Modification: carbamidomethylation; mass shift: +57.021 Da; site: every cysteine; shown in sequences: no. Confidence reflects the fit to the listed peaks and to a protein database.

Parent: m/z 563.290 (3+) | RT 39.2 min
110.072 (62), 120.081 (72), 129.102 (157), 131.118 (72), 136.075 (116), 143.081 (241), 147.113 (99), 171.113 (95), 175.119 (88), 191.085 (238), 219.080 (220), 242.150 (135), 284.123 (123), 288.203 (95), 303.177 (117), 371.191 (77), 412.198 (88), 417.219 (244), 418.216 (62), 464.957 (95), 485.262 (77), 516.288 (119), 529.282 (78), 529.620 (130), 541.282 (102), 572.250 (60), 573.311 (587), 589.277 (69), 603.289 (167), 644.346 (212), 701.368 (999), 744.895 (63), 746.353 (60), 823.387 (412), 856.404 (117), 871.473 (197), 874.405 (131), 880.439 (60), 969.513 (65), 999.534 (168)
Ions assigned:
int. GL 171.113
y1 175.119
a2 191.085
b2 219.080
int. AGL 242.150
y2 303.177
y3 417.219
y4 516.288
b7-18 572.250
y5 573.311
y6 644.346
y7 701.368
b9 746.353
b11-18 856.404
y9 871.473
b11 874.405
y11 999.534
Best match: SMASGVGVGAGLGAGVNQR, probability 99%
PTMs: none; Molecular formula: C68H118N24O24S; Share of listed intensity explained: 59%; Source protein: Transcription factor SOX-2 (SOX2, P48431); Residues: 138-156; Protein's organism: Homo sapiens; Measured neutral mass: 1686.848 Da; Order not shown by the fragments: S1-M2, A3-V8

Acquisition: The specimen is from Homo sapiens. Fragmentation method: HCD.